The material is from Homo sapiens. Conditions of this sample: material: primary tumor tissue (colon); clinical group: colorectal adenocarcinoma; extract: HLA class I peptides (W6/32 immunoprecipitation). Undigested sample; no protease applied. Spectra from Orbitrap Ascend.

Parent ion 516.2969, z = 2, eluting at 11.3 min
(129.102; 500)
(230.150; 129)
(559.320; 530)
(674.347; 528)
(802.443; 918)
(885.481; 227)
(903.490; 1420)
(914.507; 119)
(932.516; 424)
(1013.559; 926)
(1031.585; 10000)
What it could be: {"KTKDGVREV": "99%"}
Molecular formula: C43H78N14O15
Precursor error: +2.1 ppm
Matched intensity: 88%
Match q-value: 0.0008
Protein's organism: Homo sapiens
Peak assignments: 1031.585 (precursor) | 903.490 (y8) | 802.443 (y7) | 559.320 (y5) | 674.347 (y6) | 885.481 (y8-H2O) | 230.150 (b2) | 914.507 (b8)